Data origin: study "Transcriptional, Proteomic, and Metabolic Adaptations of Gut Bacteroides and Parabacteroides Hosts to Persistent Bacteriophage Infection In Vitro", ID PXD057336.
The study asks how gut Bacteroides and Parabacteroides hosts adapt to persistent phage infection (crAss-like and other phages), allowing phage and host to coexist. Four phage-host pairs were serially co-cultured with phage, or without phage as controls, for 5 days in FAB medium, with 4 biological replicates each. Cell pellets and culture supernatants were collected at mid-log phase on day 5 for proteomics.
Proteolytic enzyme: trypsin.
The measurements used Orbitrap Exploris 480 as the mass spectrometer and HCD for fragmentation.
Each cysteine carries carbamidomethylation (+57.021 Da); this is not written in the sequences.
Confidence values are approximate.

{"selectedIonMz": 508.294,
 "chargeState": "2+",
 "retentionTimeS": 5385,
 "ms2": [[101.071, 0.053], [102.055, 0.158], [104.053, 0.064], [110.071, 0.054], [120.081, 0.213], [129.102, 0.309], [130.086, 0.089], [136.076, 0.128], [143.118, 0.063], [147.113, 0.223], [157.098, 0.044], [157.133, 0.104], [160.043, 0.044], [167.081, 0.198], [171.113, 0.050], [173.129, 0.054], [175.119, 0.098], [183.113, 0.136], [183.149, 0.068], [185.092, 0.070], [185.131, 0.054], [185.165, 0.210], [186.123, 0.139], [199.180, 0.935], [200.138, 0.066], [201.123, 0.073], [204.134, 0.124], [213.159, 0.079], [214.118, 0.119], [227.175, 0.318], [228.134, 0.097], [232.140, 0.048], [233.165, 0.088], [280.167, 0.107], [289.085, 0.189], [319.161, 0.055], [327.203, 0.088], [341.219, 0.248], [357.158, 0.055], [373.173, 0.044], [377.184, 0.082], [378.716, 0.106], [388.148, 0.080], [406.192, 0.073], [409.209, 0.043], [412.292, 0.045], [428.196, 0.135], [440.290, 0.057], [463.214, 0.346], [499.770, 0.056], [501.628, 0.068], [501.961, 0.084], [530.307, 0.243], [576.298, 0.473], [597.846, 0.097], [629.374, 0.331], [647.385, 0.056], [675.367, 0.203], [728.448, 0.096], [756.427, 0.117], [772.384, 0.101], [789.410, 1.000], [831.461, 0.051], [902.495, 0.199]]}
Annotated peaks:
y1-H2O: 129.102
y1-NH3: 130.086
LG-CO internal: 143.118
y1: 147.113
LG internal: 171.113
VL-CO internal: 185.165
y2-H2O: 186.123
a2: 199.180
IN-CO internal: 200.138
y2: 204.134
VL internal: 213.159
NV internal: 214.118
b2: 227.175
IN internal: 228.134
y3: 319.161
INV internal: 327.203
b3: 341.219
LGSD internal: 373.173
y4: 406.192
a4: 412.292
b4: 440.290
y5: 463.214
y6: 576.298
y7: 675.367
y8-NH3: 772.384
y8: 789.410
y9: 902.495
Match: IINVLGSDGK
Certainty: very high, 99%
PTMs: none | Monoisotopic mass: 1014.5710 Da | Bonds covered: 9 of 9 | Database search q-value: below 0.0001 | Measured neutral mass: 1014.573 Da | Order not shown by the fragments: none